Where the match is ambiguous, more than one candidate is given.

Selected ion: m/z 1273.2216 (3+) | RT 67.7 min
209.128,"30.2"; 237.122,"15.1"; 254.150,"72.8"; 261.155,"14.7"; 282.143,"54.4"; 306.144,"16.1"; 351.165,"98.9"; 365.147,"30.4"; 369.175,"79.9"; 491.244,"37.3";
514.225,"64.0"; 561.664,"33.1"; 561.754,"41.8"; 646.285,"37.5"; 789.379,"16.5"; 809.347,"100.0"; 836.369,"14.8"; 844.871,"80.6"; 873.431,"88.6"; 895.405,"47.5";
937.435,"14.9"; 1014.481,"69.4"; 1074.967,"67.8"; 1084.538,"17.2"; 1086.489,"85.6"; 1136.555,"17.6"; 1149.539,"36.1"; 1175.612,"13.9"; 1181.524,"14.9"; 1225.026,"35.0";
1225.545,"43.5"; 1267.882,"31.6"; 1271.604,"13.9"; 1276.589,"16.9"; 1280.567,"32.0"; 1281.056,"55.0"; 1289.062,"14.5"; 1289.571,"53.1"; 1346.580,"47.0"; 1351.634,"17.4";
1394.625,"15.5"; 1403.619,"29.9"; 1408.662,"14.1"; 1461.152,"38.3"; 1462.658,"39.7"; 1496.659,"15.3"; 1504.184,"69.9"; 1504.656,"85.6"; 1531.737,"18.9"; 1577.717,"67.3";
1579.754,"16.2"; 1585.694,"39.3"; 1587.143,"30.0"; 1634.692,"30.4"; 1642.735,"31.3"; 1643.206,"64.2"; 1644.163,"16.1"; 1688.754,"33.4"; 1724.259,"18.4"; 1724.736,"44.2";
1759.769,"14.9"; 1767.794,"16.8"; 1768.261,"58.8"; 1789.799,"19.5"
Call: (+42.01)-QISYNYSDLDQSNVTEETPEGEEHHPVADTENK
Match confidence: high, 99%
PTMs: acetylation on the N-terminus
Formula: C160H237N43O66
Calculated mass: 3816.6511 Da
Share of listed intensity explained: 29%
From protein: SERPINE1 mRNA-binding protein 1 (SERBP1, Q8NC51)
Position in protein: 241-273
Organism: Homo sapiens
Identified fragments: y4-H2O++ at 237.12, y2 at 261.16, internal-SYN at 365.15, y4 at 491.24, y15-NH3++ at 836.37, y15++ at 844.87, y8 at 873.43, y16++ at 895.41, y19++ at 1074.97, y21++ at 1181.52, y22++ at 1225.03, y11 at 1276.59, y23-NH3++ at 1280.57, y23++ at 1289.06, y24++ at 1346.58, y25-NH3++ at 1394.63, y13 at 1462.66, y28++ at 1585.69, y15 at 1688.75, y30++ at 1724.26, y16 at 1789.80

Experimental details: The sample under study is from Homo sapiens. Conditions of this sample: strain: NB4; material: cells; medium: RPMI-1640; method: label-free nanoLC-MS/MS, Q Exactive, Top10 HCD. For digestion, trypsin was used. Tandem mass spectra were obtained by HCD.